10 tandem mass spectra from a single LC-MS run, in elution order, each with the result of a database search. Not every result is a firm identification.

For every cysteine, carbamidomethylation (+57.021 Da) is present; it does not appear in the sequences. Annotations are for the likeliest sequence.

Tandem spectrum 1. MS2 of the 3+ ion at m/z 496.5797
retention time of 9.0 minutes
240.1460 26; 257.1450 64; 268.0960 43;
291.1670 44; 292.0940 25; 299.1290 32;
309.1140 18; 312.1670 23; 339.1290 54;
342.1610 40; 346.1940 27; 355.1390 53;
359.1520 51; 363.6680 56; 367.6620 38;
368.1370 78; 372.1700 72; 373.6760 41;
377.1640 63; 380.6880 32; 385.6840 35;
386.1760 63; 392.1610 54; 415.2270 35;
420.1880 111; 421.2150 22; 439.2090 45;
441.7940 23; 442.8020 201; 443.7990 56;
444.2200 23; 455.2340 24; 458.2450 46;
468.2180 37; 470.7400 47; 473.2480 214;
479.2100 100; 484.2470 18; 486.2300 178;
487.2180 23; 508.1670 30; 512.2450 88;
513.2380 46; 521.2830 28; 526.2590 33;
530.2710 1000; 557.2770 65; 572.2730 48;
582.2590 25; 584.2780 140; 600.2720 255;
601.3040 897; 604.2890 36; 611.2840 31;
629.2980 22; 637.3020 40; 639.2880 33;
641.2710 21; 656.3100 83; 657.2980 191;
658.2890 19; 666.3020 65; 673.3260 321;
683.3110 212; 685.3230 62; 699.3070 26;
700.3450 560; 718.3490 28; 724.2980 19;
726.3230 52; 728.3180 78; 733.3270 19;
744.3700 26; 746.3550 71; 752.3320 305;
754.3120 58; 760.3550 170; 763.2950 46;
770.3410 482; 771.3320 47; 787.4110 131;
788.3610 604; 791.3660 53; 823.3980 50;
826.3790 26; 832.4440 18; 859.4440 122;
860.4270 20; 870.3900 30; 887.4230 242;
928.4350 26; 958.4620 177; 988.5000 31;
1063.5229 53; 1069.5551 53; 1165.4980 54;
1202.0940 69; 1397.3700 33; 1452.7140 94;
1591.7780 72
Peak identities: 473.25 = y4 | 530.27 = y5 +G | 601.30 = y6 +A | 787.41 = y8 +SV | 666.30 = y13^2 | 486.23 = b4 | 600.27 = b5 +N | 788.36 = b7 +TS | 887.42 = b8 +V | 444.22 = b8^2 | 958.46 = b9 +A | 572.27 = b11^2 +GQ | 657.30 = b13^2 +T(-18.01)S | 455.23 = y4-18 | 513.24 = y5-17 | 584.28 = y6-17 | 557.28 = y11-18^2 | 468.22 = b4-18 | 582.26 = b5-18 | 683.31 = b6-18 | 342.16 = b6-18^2 | 770.34 = b7-18 | 771.33 = b7-17 | 870.39 = b8-17 | 760.36 = a7 | 744.37 = precursor^2
Leading candidate: RAEENTSVAGQT(-18.01)SR
Confidence: possible
Other contenders: RAEENTSVAGQTS(-18.01)R (possible)

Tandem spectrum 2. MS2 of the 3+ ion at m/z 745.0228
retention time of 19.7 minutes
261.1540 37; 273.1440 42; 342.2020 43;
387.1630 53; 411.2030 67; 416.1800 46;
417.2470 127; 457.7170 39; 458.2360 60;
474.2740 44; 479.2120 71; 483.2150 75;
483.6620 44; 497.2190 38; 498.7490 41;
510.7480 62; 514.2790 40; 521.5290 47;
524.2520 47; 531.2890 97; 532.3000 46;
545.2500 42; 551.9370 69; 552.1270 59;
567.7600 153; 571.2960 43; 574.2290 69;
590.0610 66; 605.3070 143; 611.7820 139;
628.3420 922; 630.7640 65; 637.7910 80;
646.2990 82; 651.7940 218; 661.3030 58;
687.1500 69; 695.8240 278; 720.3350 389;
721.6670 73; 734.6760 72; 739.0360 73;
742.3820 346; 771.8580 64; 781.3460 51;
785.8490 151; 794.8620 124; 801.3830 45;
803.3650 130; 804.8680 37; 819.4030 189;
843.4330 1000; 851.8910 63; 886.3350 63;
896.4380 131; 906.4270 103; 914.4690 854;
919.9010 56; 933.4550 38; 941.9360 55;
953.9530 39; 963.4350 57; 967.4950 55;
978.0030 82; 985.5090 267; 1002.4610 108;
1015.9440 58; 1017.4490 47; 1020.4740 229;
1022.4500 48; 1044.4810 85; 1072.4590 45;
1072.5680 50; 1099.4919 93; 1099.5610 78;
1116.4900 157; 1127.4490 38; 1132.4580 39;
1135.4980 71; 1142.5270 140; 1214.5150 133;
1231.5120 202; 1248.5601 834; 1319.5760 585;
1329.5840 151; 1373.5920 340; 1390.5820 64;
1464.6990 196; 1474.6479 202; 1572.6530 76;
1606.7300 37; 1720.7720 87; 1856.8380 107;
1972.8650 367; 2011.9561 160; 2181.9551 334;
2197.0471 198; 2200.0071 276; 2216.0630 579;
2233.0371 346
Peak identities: 261.15 = y2 +NK | 417.25 = y4 +GV | 531.29 = y5 +N | 628.34 = y6 +P | 742.38 = y7 +N | 843.43 = y8 +T | 914.47 = y9 +A | 985.51 = y10 +A | 1099.56 = y11 +N | 605.31 = b5 | 720.34 = b6 +D | 819.40 = b7 +V | 933.46 = b8 +N | 1020.47 = b9 +S | 510.75 = b9^2 | 567.76 = b10^2 +N | 1248.56 = b11 +N | 1319.58 = b12 +A | 695.82 = b13^2 +A | 803.37 = b15^2 +TN | 851.89 = b16^2 +P | 967.50 = y10-18 | 801.38 = b7-18 | 1002.46 = b9-18 | 1116.49 = b10-18 | 1231.51 = b11-17 | 651.79 = b12-17^2 | 1373.59 = b13-17 | 1474.65 = b14-17 | 794.86 = b15-17^2 | 1856.84 = b18-17 | 387.16 = internal SNNA | 416.18 = internal DVNS
Leading candidate: YRDGLDVNSNNAATNPNGVNK
Confidence: confident
From protein: Outer membrane protein beta-barrel domain-containing protein (Fjoh_1311, A5FKD0)
Residues: 262-282

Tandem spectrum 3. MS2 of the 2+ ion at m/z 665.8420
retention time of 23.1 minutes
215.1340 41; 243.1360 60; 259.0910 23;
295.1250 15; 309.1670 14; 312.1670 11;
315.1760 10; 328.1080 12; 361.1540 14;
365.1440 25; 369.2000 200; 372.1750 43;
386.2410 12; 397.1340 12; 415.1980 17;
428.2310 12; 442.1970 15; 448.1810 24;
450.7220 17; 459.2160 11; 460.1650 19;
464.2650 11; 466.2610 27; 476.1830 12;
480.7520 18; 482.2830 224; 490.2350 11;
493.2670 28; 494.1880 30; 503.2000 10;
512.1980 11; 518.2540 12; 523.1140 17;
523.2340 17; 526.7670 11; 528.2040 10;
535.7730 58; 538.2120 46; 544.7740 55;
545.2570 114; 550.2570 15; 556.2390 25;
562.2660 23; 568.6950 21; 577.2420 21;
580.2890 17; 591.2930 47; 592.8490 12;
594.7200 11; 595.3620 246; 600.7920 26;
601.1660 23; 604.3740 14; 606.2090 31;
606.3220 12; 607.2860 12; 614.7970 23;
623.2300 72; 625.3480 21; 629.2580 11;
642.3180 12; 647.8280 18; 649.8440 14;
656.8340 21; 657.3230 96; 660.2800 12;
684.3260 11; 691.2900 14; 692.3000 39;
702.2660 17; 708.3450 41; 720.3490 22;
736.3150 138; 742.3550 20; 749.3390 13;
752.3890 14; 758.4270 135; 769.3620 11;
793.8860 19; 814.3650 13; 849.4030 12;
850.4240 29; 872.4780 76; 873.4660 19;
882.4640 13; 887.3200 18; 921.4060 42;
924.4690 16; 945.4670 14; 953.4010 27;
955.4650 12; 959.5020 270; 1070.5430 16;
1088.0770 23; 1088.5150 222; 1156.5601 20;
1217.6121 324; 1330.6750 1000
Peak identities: 369.20 = y3 +GHR | 482.28 = y4 +I | 595.36 = y5 +I | 758.43 = y6 +Y | 872.48 = y7 +N | 959.50 = y8 +S | 544.77 = y9^2 +E | 1217.61 = y10 +E | 243.14 = b2 +IE | 372.18 = b3 +E | 459.22 = b4 +S | 736.32 = b6 +NY | 849.40 = b7 +I | 1156.56 = b10 +IGH | 428.23 = y7-17^2 | 1070.54 = y9-18 | 535.77 = y9-18^2 | 600.79 = y10-17^2 | 945.47 = b8-17 | 656.83 = precursor-18^2 | 657.32 = precursor-17^2 | 1330.68 = precursor | 259.09 = internal EE | 365.14 = internal SNY | 460.17 = internal EESN | 494.19 = internal ESNY
Leading candidate: IEESNYIIGHR
Confidence: confident
From protein: Hypothetical lipoprotein (Fjoh_1435, A5FK08)
Residues: 233-243

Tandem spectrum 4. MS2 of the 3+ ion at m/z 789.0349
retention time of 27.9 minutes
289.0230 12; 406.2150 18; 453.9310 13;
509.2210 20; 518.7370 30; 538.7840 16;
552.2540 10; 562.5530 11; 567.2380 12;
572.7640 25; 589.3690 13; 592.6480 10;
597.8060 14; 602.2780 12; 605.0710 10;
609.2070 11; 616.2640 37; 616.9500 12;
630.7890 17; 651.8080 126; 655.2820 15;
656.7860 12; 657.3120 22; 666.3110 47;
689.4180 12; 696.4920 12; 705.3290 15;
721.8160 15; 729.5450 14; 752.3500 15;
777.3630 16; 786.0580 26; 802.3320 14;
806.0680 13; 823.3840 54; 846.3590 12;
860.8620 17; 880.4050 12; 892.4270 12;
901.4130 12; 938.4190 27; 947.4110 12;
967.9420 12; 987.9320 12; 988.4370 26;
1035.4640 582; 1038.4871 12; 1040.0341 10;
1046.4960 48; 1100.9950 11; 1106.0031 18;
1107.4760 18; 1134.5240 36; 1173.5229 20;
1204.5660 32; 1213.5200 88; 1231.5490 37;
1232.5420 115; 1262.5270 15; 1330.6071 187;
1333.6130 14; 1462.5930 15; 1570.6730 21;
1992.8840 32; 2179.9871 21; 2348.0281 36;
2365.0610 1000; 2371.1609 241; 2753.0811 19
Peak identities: 655.28 = y5 | 752.35 = y6 +P | 823.38 = y7 +A | 938.42 = y8 +D | 1035.46 = y9 +P | 1134.52 = y10 +V | 1333.61 = y13 +AAG | 1992.88 = y19 | 1046.50 = y20^2 +V | 1231.55 = b12 | 616.26 = b12^2 | 1330.61 = b13 +V | 967.94 = b19^2 | 509.22 = y9-18^2 | 1173.52 = y11-18 | 987.93 = y19-18^2 | 988.44 = y19-17^2 | 1213.52 = b12-18 | 705.33 = b14-18^2 | 2365.06 = precursor
Leading candidate: WSVSGDREDAAGVPDAPSHFQH
Confidence: probable
From protein: Cell envelope biogenesis protein OmpA (BKM63_04650, A0A1J7CPQ2)
Residues: 187-208

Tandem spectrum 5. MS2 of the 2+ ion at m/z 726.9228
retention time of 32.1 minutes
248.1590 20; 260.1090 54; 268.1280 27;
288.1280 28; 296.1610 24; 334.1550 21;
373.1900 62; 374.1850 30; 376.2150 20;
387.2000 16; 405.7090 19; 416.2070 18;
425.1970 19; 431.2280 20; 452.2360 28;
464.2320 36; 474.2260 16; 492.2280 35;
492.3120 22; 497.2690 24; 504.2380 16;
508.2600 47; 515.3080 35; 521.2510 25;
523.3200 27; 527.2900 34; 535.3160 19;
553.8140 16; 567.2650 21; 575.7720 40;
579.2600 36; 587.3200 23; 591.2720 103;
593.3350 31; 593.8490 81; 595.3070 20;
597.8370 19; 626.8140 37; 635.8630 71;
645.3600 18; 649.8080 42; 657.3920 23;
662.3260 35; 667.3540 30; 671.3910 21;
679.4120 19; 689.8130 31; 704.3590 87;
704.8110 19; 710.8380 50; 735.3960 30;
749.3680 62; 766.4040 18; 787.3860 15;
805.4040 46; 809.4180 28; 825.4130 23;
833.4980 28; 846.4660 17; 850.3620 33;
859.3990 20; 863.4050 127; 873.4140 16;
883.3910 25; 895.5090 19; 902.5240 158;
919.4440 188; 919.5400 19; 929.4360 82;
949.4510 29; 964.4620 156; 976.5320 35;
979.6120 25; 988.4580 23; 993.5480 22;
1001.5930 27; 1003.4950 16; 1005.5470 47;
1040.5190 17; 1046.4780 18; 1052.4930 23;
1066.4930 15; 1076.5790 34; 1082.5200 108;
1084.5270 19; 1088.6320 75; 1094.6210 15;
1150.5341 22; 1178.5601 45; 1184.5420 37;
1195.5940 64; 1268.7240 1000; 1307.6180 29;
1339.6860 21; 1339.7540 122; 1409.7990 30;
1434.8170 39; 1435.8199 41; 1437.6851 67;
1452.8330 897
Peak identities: 248.16 = y2 +TK | 902.52 = y9 | 1001.59 = y10 +V | 1088.63 = y11 +S | 593.34 = y12^2 +P | 1268.72 = y13 +T(-18.01) | 1339.75 = y14 +A | 766.40 = b9 | 993.55 = b11 +IN | 1452.83 = precursor | 268.13 = internal T(-18.01)PS
Leading candidate: LAT(-18.01)PSVGGTINIVTK
Confidence: probable

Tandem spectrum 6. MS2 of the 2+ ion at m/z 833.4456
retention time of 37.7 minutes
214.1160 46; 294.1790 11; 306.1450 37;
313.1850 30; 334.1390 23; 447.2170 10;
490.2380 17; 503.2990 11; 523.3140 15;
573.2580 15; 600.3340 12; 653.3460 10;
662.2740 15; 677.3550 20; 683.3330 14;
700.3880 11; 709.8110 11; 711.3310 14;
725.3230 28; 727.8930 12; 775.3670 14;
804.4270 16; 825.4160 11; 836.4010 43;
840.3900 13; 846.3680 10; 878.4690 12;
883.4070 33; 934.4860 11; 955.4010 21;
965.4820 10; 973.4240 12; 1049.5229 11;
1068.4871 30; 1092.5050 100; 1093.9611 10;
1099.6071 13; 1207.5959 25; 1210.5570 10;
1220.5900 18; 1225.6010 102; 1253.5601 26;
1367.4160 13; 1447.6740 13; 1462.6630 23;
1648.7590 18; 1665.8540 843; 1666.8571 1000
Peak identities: 294.18 = y2 +FK | 878.47 = y8 | 965.48 = y9 +S | 1225.60 = y11 +PY | 677.36 = y12^2 +K | 214.12 = b2 +NV | 313.19 = b3 +V | 1099.61 = b10 | 1207.60 = y11-18
Leading candidate: NVVKPYSPTISDAFK
Confidence: probable
From protein: TonB-dependent receptor (SAMN05444388_10613, A0A1M5PR17)
Residues: 37-51

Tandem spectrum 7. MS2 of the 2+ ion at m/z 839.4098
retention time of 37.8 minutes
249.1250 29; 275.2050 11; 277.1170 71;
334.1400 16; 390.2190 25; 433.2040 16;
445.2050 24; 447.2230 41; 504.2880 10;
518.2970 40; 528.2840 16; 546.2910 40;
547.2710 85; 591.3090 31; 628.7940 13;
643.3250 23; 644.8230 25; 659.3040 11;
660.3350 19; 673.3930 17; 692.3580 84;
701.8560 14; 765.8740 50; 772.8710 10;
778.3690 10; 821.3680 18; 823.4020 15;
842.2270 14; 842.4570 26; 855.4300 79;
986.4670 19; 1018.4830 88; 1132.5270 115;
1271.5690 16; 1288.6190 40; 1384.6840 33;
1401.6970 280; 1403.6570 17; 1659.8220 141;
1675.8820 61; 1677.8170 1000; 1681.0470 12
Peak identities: 275.21 = y2 +KK | 591.31 = y5 +SND | 692.36 = y6 +T | 855.43 = y7 +Y | 1018.48 = y8 +Y | 1132.53 = y9 +N | 1288.62 = y11 +GV | 1401.70 = y12 +L | 765.87 = y13^2 +E | 277.12 = b2 +FE | 447.22 = b4 +LG | 546.29 = b5 +V | 660.34 = b6 +N | 823.40 = b7 +Y | 986.47 = b8 +Y | 1384.68 = y12-17 | 528.28 = b5-18 | 1271.57 = b11-17 | 249.13 = a2 | 518.30 = a5 | 1677.82 = precursor | 445.21 = internal SNDK
Leading candidate: FELGVNYYTSNDKK
Confidence: confident
From protein: Outer membrane protein beta-barrel domain-containing protein (Fjoh_1311, A5FKD0)
Residues: 95-108

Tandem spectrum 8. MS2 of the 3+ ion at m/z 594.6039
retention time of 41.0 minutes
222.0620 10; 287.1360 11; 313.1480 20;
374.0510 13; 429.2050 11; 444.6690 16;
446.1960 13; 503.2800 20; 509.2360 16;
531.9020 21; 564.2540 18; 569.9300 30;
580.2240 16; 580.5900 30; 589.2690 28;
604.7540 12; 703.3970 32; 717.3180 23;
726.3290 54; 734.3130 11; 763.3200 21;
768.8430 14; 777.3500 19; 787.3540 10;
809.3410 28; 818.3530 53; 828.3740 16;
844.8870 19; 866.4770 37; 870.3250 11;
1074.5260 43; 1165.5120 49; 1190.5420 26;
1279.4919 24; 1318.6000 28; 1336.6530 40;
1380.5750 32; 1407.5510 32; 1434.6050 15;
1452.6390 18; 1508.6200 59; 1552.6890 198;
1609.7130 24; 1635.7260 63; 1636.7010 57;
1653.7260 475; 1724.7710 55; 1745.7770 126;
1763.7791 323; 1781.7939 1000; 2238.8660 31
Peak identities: 503.28 = y4 | 703.40 = y6 +SI | 866.48 = y7 +Y | 726.33 = y12^2 | 1552.69 = y13 +T | 1653.73 = y14 +T | 1724.77 = y15 +A | 446.20 = b5 | 1635.73 = b15 | 1318.60 = y11-18 | 1434.61 = y12-17 | 717.32 = y12-18^2 | 1636.70 = y14-17 | 818.35 = y14-18^2 | 313.15 = b4-18 | 1781.79 = precursor
Leading candidate: GATTDFDGLYSIEVQK, carrying a potassium ion in place of a proton (+37.956 Da) at an undetermined site
Confidence: probable

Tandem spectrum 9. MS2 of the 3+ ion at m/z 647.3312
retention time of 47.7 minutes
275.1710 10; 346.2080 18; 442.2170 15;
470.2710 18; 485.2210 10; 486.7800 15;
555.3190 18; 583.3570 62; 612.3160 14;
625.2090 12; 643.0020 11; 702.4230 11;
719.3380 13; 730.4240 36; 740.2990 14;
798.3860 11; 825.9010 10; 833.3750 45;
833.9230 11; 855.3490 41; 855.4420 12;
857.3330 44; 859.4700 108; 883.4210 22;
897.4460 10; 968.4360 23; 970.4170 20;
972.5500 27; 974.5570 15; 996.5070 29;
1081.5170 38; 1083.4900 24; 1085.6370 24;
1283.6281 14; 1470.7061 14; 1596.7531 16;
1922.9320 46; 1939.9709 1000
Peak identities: 275.17 = y3 +AGK | 346.21 = y4 +A | 855.35 = y8 | 968.44 = y9 +I | 1081.52 = y10 +L | 1470.71 = y13 +LFE | 470.27 = b4 | 583.36 = b5 +L | 730.42 = b6 +F | 859.47 = b7 +E | 972.55 = b8 +L | 486.78 = b8^2 | 1085.64 = b9 +I | 897.45 = b16^2 | 883.42 = y16-18^2 | 1939.97 = precursor
Leading candidate: RALELFELIDENEAAGK, carrying a sodium ion in place of a proton (+21.982 Da) at an undetermined site
Confidence: probable
From protein: Ferritin (SAMN05444388_109126, A0A1M5S586)
Residues: 145-161

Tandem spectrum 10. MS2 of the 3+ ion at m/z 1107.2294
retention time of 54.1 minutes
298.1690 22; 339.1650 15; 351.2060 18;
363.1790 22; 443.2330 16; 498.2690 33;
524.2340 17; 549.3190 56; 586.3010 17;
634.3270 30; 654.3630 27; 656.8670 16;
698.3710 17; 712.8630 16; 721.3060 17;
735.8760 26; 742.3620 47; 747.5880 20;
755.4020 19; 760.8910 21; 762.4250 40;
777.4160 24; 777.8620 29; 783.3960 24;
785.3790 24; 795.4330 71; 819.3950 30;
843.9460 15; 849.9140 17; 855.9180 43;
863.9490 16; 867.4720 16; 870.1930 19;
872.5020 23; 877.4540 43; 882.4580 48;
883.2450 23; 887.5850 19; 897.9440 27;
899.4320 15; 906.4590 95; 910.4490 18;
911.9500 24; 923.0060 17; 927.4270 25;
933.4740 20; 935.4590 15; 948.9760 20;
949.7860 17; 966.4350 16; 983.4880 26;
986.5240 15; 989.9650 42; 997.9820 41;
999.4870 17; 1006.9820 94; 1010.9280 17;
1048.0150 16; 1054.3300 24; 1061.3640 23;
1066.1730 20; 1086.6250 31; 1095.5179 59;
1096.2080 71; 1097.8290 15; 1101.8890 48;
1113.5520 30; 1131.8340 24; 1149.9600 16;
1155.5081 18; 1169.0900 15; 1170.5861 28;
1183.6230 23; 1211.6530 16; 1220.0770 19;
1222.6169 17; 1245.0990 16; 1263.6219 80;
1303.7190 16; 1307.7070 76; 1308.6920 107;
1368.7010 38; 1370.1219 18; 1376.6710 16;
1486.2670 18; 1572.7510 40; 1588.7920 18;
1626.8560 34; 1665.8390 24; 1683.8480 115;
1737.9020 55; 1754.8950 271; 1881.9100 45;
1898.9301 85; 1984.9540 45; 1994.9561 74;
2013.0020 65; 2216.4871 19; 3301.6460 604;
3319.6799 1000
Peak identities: 351.21 = y3 +GFK | 498.27 = y4 +F | 795.43 = y7 +PLS | 882.46 = y8 +S | 1307.71 = y12 | 654.36 = y12^2 | 783.40 = y15^2 +GSN | 549.32 = b6 | 762.43 = b8 +NV | 877.45 = b9 +D | 1683.85 = b16 | 1754.90 = b17 +A | 906.46 = b18^2 +G | 1898.93 = b19 +S | 2013.00 = b20 +N | 1006.98 = b20^2 | 1169.09 = b23^2 +PNL | 777.42 = y7-18 | 1665.84 = b16-18 | 897.94 = b18-17^2 | 1881.91 = b19-17 | 1994.96 = b20-18 | 997.98 = b20-18^2 | 3319.68 = precursor
Leading candidate: GLAHVANVDPFYNTALAGSNPNLTSPLSFGFK
Confidence: probable

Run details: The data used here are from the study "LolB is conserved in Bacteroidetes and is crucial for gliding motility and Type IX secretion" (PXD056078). The biological material was derived from Flavobacterium johnsoniae. Outer membrane fractions of Flavobacterium johnsoniae wild type and lolA1 or lolB1 deletion strains grown in rich CYE medium were compared by label-free proteomics. The aim was to see which outer membrane proteins and lipoproteins, especially gliding and Type IX secretion components, depend on LolA1 and LolB1. Protease for the digest: trypsin. MS used: timsTOF Pro.